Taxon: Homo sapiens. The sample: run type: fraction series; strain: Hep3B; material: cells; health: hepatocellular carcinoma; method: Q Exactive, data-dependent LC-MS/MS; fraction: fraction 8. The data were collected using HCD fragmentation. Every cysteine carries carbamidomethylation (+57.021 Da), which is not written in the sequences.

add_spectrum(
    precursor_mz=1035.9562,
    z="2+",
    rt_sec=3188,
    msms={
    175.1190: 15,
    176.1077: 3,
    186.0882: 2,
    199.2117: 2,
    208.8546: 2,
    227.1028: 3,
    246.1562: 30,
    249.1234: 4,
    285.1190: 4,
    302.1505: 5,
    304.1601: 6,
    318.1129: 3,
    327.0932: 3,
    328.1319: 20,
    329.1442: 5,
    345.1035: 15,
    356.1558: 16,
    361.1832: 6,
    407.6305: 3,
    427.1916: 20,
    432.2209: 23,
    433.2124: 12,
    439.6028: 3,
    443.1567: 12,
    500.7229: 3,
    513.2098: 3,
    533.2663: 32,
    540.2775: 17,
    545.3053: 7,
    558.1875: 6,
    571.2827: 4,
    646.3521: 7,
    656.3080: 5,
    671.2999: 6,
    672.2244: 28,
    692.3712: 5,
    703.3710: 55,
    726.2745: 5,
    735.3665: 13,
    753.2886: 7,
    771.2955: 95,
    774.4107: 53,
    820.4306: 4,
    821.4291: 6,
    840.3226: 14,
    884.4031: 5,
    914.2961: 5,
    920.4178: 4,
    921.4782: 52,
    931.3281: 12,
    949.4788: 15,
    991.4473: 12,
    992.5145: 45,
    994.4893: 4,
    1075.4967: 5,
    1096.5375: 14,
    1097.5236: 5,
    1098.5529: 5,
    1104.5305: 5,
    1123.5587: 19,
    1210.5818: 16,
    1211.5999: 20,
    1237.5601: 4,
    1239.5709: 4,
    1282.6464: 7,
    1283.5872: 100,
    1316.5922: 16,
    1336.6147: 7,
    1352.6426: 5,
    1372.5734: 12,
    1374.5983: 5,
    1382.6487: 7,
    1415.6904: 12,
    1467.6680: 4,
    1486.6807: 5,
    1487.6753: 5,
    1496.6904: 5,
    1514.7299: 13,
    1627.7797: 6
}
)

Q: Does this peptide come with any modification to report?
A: No modifications to list.

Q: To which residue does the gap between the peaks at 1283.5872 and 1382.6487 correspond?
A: The residue matching the gap of 99.0615 is valine (V), residue mass 99.0684.

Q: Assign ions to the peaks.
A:
175.1190: y1+
246.1562: y2+
361.1832: y3+
432.2209: y4+
533.2663: y5+
646.3521: y6+
703.3710: y7+
774.4107: y8+
921.4782: y9+
992.5145: y10+
1123.5587: y11+
1283.5872: y12+
1382.6487: y13+
1496.6904: y14+
920.4178: y17++
672.2244: b6-NH3+
771.2955: b7-NH3+
931.3281: b8-NH3+
329.1442: internal DNV
345.1035: internal DDN

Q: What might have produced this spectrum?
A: CALDDNVCMAFAGLTADAR (0.99)

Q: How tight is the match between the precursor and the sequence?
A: The expected m/z is 1035.9557, making the error +0.5 ppm.

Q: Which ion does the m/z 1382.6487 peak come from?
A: The identity of the m/z 1382.6487 peak is y13+: the last 13 residues (VCMAFAGLTADAR), charge 1+.

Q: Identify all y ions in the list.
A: y1, y2, y3, y4, y5, y6, y7, y8, y9, y10, y11, y12, y13, y14 and y17.